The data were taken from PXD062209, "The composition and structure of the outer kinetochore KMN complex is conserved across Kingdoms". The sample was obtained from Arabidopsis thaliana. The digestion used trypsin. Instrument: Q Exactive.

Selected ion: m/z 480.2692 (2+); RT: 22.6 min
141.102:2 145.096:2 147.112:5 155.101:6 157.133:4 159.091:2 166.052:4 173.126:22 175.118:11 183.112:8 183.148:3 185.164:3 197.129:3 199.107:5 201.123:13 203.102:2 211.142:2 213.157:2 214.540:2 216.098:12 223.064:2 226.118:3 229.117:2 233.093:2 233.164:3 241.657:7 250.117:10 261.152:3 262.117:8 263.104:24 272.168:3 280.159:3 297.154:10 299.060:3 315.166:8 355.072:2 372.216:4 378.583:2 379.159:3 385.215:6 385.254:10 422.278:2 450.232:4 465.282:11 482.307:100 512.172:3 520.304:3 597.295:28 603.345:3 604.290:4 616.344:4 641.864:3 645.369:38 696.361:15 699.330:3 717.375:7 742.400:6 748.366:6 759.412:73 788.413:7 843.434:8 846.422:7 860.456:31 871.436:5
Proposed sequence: VTNYPPIR (confidence 0.99)
Molecular formula: C44H70N12O12
Cleavages seen: 6 of 7
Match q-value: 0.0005
Precursor neutral mass: 958.524 Da
Order not fixed by the main ion series: P6-I7
Marked peaks: {"173.126": "a2", "175.118": "y1", "183.112": "b2-H2O", "183.148": "int(PI-CO)", "201.123": "b2", "211.142": "int(PI)", "216.098": "int(TN)", "241.657": "y4(2+)", "297.154": "b3-H2O", "315.166": "b3", "379.159": "int(TNY)", "385.254": "y3", "465.282": "y4-NH3", "482.307": "y4", "645.369": "y5", "759.412": "y6", "843.434": "y7-NH3", "860.456": "y7"}